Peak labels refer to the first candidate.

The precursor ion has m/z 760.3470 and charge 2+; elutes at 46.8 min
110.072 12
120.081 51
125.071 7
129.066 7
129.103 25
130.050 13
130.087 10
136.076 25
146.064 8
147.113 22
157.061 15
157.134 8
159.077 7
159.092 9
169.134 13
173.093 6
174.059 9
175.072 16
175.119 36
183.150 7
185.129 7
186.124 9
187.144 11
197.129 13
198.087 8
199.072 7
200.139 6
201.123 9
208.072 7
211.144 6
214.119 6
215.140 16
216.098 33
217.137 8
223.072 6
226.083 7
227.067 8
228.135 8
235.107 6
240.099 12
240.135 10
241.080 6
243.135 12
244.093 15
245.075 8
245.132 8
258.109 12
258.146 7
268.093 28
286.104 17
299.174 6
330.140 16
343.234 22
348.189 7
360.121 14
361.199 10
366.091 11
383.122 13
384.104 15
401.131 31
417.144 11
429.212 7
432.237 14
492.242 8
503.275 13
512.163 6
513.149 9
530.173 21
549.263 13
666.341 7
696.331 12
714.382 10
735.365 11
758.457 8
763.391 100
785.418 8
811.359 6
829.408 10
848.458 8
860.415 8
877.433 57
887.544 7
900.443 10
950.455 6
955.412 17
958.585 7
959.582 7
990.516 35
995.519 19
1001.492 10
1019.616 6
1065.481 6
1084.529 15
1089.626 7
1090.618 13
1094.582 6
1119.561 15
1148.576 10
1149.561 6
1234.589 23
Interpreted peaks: y1 +R (175.119) | y2 +W (361.199) | y3 +A (432.237) | y4 +A (503.275) | y5 +Y (666.341) | y6 +P (763.391) | y7 +N (877.433) | y8 +L (990.516) | y9 +E (1119.561) | y10 +D (1234.589) | b2 +(ac)-DQ (286.104) | b3 +D (401.131) | b4 +E (530.173) | y7-NH3 (860.415) | b2-H2O (268.093) | b3-H2O (383.122) | b3-NH3 (384.104) | b4-H2O (512.163) | b4-NH3 (513.149) | a1 (130.050) | a2 (258.109) | immonium Y (136.076) | immonium W (159.092)
Candidate: (ac)-DQDELNPYAAWR (tentative)

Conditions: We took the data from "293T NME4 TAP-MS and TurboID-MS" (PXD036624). Biological source: Homo sapiens. Recorded for this sample: strain: HEK293T; material: cells; treatment: bait: NME4. The digestion used trypsin. Instrument: Q Exactive HF; fragmentation: HCD.